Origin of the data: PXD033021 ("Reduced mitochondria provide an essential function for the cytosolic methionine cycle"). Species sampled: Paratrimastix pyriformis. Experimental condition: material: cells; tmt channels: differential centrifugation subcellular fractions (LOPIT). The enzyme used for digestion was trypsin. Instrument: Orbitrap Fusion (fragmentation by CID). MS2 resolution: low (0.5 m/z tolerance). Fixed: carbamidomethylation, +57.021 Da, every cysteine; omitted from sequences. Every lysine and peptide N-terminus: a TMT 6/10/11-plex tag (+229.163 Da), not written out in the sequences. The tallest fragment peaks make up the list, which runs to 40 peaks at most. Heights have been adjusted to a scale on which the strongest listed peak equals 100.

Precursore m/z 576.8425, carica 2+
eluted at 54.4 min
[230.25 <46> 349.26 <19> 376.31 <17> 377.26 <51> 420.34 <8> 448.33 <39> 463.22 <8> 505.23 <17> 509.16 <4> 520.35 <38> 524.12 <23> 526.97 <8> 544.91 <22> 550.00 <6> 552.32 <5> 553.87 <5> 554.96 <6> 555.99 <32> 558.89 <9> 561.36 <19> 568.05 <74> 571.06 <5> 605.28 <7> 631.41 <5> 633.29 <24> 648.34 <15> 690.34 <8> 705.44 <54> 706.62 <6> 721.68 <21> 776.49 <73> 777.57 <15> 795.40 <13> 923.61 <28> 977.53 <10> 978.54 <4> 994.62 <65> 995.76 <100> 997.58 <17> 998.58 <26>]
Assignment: FAGQGSK
Reliability: 0.99
Modifications: only the fixed ones
Monoisotopic mass: 1151.6705 Da
Mass error: -0.0 ppm
Backbone bonds with an ion: 6 of 6
Protein match: 77 kDa echinoderm microtubule-associated protein (PAPYR_3191, A0ABQ8UN01)
Residues: 332-338
Measured neutral mass: 1151.670 Da
Stretches of unproven order: none
Ion assignments: 349.26 = a1, 376.31 = y1, 377.26 = b1, 420.34 = a2, 448.33 = b2, 463.22 = y2, 505.23 = b3, 520.35 = y3, 568.05 = parent-18^2+, 631.41 = y4-17, 633.29 = b4, 648.34 = y4, 690.34 = b5, 705.44 = y5, 706.62 = y5 iso1, 776.49 = y6, 777.57 = y6 iso1